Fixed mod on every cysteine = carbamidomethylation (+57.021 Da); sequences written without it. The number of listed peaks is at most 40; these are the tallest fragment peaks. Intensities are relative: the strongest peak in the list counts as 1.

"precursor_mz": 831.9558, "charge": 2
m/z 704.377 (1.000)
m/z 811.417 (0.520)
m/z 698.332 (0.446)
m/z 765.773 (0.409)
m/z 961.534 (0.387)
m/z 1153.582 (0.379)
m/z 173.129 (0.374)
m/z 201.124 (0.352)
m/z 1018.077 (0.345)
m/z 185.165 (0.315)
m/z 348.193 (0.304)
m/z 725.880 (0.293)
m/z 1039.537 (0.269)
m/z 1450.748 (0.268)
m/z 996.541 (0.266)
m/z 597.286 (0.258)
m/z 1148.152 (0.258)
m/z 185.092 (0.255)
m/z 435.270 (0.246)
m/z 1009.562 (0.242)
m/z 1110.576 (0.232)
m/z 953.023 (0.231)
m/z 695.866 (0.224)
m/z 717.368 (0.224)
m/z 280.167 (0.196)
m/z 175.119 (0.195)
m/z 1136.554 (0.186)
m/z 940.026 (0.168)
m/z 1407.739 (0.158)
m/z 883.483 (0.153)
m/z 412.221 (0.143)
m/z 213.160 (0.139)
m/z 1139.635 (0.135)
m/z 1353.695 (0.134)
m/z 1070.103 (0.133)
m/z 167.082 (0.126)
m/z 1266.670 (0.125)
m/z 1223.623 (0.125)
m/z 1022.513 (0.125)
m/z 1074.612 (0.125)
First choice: VLPSLNGK[+43.0058]LTGMSFR (probable)
Mods: carbamylation on K8
Monoisotopic mass: 1661.8923 Da
Matched intensity: 38%
Cleavages seen: 9 of 14
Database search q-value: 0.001
Residues the ladder does not order: V1-L2, G7-K8, G11-F14
Fragment ions: y1 at 175.119 | a2 at 185.165 | b2 at 213.160 | int PSLN at 412.221 | y5 at 597.286 | y6 at 698.332 | y13-17^2+ at 717.368 | y13^2+ at 725.880 | y7 at 811.417 | y9-17 at 1022.513 | y9 at 1039.537 | y10-17 at 1136.554 | y10 at 1153.582 | y11 at 1266.670 | y12 at 1353.695 | y13 at 1450.748

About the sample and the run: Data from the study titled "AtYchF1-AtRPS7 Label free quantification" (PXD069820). The sample under study is from Arabidopsis thaliana. Recorded for this sample: material: whole seedlings; time: 11 days old. Digestion protease: trypsin. Run on Orbitrap Fusion Lumos, fragmented with HCD.